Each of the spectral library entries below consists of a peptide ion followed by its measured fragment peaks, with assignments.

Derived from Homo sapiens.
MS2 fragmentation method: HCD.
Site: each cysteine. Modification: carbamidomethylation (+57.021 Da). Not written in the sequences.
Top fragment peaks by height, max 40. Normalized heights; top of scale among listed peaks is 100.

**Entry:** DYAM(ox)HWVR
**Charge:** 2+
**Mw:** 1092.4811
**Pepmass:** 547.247
251.102;100.0%(a2) 597.325;52.3%(y4) 751.399;50.0%(y6-CH4SO) 515.248;43.5%(parent-CH4SO++) 279.097;40.1%(b2) 460.266;38.5%(y3)
680.362;33.8%(y5-CH4SO) 175.119;31.2%(y1) 815.398;27.8%(y6) 136.076;24.4%(Y immonium) 350.134;23.1%(b3) 408.202;21.3%(y6++)
529.334;21.2% 665.362;21.0% 274.187;20.4%(y2) 376.203;19.8%(y6-CH4SO++) 744.360;18.6%(y5) 299.166;18.1%(y4++)
101.071;16.2% 566.293;15.5% 457.735;15.3%(y7-CH4SO++) 313.186;14.2% 489.734;13.7%(y7++) 764.429;13.2%
340.684;13.1%(y5-CH4SO++) 110.072;12.9%(H immonium) 361.219;12.7% 470.261;11.4% 372.683;10.1%(y5++) 147.113;8.6%
129.102;7.7% 120.081;7.4% 419.224;7.2% 331.124;5.9% 157.133;5.8% 185.128;5.5%
313.114;5.2% 130.086;4.9% 345.214;4.9% 506.242;4.6%
Confidence: firm, 99%

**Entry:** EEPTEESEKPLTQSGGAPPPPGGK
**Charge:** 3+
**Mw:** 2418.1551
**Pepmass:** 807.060
649.367;100.0%(y7) 455.261;41.3%(y5) 552.314;34.8%(y6) 129.102;31.1%(y1-H2O) 231.098;24.7%(a2) 921.481;21.1%(y11)
199.108;19.5%(internal-PT) 325.187;15.7%(y7++) 834.446;14.7%(y10) 457.194;14.4%(b4) 171.113;14.4%(internal-PT-CO) 259.092;14.3%(b2)
1360.724;13.6%(y15) 175.119;12.0% 785.065;11.8% 358.210;10.4%(y4) 310.139;10.0% 982.498;9.6%
328.151;9.4%(a3) 213.088;9.3% 1032.518;9.1%(y21++) 789.390;9.0% 240.135;8.8% 181.098;8.3%(internal-PT-H2O)
1049.539;8.1%(y12) 1512.720;8.1% 276.661;8.0%(y6++) 774.847;7.7% 763.332;7.7% 327.167;7.6%
801.368;7.5% 742.339;7.4% 774.342;7.3% 439.183;7.2%(b4-H2O) 1081.046;7.1%(y22++) 290.147;6.8%
471.294;6.7% 777.428;6.7%(y9) 169.098;6.4%(internal-AP) 241.082;6.3%(b2-H2O)
Confidence: firm, 99%

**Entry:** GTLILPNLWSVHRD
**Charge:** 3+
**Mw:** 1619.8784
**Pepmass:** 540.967
562.285;100.0%(y9++) 613.304;56.6%(y5) 799.382;54.5%(y6) 254.149;51.9%(b3-H2O) 618.827;48.1%(y10++) 199.180;40.3%(internal-LI-CO)
212.103;35.4%(internal-PN) 1123.562;32.4%(y9) 227.175;30.8%(internal-LI) 325.186;30.0%(internal-LPN) 1026.510;17.6%(y8) 912.470;16.5%(y7)
427.205;15.2%(y3) 272.161;12.5%(b3) 290.145;10.5%(y2) 526.273;10.4%(y4) 131.081;9.6%(a2) 159.092;9.5%(W immonium)
495.766;8.6% 553.774;8.4%(y9-NH3++) 610.317;8.1%(y10-NH3++) 511.267;7.8%(internal-PNLW) 159.076;7.3%(b2) 385.244;7.1%(b4)
553.276;6.7%(y9-H2O++) 141.066;6.3%(b2-H2O) 513.757;6.1%(y8++) 113.071;3.9% 367.234;3.7%(b4-H2O) 438.269;3.6%(internal-ILPN)
406.916;3.6% 357.247;3.6%(a4) 1037.465;3.2% 675.377;3.2% 466.245;3.1% 534.962;2.9%(parent-H2O+++)
1038.481;2.9% 184.108;2.9%(internal-PN-CO) 120.080;2.8% 187.144;2.8%
Confidence: firm, 99%

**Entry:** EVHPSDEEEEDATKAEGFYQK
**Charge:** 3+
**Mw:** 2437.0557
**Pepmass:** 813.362
366.177;100.0%(b3) 129.102;74.5%(y1-H2O) 1036.950;73.0%(y18++) 110.071;59.7%(H immonium) 842.404;47.8%(y7) 244.165;43.2%
136.076;40.4%(Y immonium) 348.167;39.6%(b3-H2O) 748.376;38.5% 1134.576;37.7% 147.113;35.8%(y1) 175.119;33.9%
258.145;28.6%(y2-NH3) 970.504;25.0%(y8) 1071.548;22.3%(y9) 567.792;22.1% 362.102;21.0% 771.364;21.0%(y6)
120.081;18.3%(F immonium) 922.096;18.2% 240.134;18.1% 438.234;17.4%(y3) 257.160;17.2%(y2-H2O) 414.270;16.6%
731.318;16.1% 1052.414;15.9%(b9) 1142.582;15.2%(y10) 187.071;14.8%(internal-DA) 226.155;14.2% 974.460;13.9%
746.374;13.6% 1257.607;13.5%(y11) 201.123;13.4%(a2) 292.128;13.4%(internal-YQ) 988.421;13.1%(y17++) 357.249;12.9%
275.171;12.7%(y2) 213.087;12.6% 794.398;12.6% 881.383;12.5%
Confidence: firm, 99%